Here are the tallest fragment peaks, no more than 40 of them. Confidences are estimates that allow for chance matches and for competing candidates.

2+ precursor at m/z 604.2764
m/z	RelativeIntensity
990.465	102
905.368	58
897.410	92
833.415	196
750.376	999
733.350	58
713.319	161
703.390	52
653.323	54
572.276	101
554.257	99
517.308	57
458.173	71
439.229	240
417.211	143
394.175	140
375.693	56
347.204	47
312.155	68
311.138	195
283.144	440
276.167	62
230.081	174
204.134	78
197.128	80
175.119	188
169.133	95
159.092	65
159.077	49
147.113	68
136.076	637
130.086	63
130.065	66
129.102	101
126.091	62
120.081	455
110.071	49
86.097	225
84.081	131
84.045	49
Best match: FYM(ox)PVDYTR [0.99]
PTMs: oxidation on M3; Chemical formula: C56H78N12O16S; Theoretical neutral mass: 1206.5379 Da; Explained intensity: 71%; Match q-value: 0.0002; Observed mass: 1206.538 Da
Fragment ions: 120.081 immonium F | 136.076 immonium Y | 169.133 internal PV-CO | 175.119 y1 | 197.128 internal PV | 276.167 y2 | 283.144 a2 | 311.138 b2 | 312.155 internal PVD | 375.693 y6 2+ | 394.175 b3-CH4SO | 439.229 y3 | 458.173 b3 | 554.257 y4 | 572.276 precursor-CH4SO 2+ | 653.323 y5 | 733.350 y6-NH3 | 750.376 y6 | 833.415 y7-CH4SO | 897.410 y7

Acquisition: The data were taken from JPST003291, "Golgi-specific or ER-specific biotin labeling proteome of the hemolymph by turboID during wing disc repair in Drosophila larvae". Source organism: Drosophila melanogaster. Experimental condition: material: larval hemolymph; genotype: fat body Mgat2-V5-TurboID (Golgi-targeted); treatment: wing disc ablation. Protease used: trypsin. Precursors were fragmented using HCD; instrument: Q Exactive.